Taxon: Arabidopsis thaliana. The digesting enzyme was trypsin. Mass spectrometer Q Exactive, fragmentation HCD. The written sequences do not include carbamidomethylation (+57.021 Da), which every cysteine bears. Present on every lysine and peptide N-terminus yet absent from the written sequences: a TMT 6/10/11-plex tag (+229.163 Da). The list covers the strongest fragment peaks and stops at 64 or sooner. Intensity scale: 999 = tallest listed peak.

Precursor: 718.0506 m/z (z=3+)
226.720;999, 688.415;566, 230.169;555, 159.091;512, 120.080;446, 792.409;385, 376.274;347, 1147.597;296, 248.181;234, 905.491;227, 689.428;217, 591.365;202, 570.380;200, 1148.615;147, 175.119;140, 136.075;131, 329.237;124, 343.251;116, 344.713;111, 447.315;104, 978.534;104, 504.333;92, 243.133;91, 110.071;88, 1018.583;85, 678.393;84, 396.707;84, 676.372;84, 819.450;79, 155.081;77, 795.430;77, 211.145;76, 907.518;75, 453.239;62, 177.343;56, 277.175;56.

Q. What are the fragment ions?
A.
* 376.27 = y1
* 447.32 = y2
* 504.33 = y3
* 591.37 = y4
* 688.42 = y5
* 344.71 = y5²⁺
* 819.45 = y6
* 792.41 = b5
* 905.49 = b6
* 1018.58 = b7
* 1147.60 = b8
* 243.13 = LE internal
* 120.08 = imm(F)
* 159.09 = imm(W)
* 230.17 = tag ion
* 689.43 = y5 isotope
* 1148.62 = b8 isotope

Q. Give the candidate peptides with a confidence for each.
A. EFTQGILEWMPSGAK
Reliability: 99%

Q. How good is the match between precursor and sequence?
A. Computed m/z 718.0553, giving -6.5 ppm error.

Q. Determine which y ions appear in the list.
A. y1, y2, y3, y4, y5 and y6.

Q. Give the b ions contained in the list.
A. b5, b6, b7 and b8.

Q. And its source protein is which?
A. Elongator complex protein 1 (ELP1, Q9FNA4), residues 222 to 236; it is shared, with other genes numbering 4.